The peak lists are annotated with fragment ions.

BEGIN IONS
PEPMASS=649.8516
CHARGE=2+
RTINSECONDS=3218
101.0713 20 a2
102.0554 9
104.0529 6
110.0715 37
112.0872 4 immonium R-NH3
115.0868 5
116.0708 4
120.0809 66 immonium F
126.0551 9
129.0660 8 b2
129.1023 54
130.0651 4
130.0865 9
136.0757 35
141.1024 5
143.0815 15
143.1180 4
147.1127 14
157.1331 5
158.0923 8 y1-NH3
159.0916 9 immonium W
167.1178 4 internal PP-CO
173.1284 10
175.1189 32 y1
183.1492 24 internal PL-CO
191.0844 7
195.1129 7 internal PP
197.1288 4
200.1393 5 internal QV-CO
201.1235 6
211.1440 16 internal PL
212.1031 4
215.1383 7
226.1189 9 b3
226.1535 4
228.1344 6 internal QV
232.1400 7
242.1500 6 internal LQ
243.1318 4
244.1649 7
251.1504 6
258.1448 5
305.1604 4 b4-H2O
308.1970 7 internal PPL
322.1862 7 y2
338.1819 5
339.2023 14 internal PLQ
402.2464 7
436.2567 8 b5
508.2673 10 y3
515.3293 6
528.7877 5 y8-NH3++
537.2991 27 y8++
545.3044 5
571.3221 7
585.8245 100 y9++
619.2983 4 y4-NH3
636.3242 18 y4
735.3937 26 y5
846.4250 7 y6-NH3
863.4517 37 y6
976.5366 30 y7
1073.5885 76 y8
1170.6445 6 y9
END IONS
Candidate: GAPPLQVQWFR (99%)
Modifications: none; Molecular formula: C62H91N17O14; Mass error: -3.5 ppm; Intensity explained: 66%; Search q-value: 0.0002; From protein: Palladin (PALLD, Q8WX93); Residues: 466-476; Observed mass: 1297.689 Da

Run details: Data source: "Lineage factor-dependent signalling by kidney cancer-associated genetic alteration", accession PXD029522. The origin of the sample is Homo sapiens. Conditions of this sample: material: cells; health: clear cell renal cell carcinoma; treatment: anti-PAX8 pull-down. enzyme=trypsin. Instrument: Q Exactive (fragmentation by HCD).